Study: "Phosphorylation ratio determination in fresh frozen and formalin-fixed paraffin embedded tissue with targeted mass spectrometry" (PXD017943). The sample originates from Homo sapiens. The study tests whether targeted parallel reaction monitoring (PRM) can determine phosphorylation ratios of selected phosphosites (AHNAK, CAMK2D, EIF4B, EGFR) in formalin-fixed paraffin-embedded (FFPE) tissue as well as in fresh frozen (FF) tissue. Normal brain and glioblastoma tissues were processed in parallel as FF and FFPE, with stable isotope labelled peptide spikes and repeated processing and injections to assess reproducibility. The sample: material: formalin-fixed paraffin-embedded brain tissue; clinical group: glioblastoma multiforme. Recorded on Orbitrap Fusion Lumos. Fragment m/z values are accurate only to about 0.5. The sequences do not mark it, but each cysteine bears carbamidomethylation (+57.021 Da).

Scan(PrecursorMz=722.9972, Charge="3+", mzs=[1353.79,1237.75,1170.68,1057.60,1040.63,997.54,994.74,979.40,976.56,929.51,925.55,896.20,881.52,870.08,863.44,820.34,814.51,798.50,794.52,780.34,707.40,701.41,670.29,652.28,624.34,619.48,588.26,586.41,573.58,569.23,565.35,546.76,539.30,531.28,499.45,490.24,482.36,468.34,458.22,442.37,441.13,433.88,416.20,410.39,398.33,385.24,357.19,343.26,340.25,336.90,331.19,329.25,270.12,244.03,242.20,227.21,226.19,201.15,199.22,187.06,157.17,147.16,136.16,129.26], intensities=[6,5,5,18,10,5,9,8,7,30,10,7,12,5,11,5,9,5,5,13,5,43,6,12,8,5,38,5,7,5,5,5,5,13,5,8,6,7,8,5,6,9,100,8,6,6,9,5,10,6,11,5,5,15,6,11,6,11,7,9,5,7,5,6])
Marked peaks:
ion	m/z
y_1	147.16
y_4	416.20
y_5	531.28
y_6	588.26
y_7	701.41
y_8	814.51
y_9	929.51
y_10	1057.60
y_11	1170.68
y_16++	870.08
b_9	997.54
y_4-H2O	398.33
y_10-NH3	1040.63
b_2-H3PO4	157.17
b_4-H3PO4	331.19
b_7-H3PO4	670.29
b_8-H3PO4	798.50
b_9-H2O	979.40
b_10-H2O++	546.76
a_2	227.21
b_3-H3PO4 or y_2-H2O	244.03
Possible peptides:
- S[Phospho]SSSPELQTLQDILGDPGDK: low, 55%
- SS[Phospho]SSPELQTLQDILGDPGDK: very low, 20%
- SSSS[Phospho]PELQTLQDILGDPGDK: very low, 15%
- SSS[Phospho]SPELQTLQDILGDPGDK: very low, 5%
These differ only in where the modification sits.
Protein's organism: Homo sapiens; Observed mass: 2165.970 Da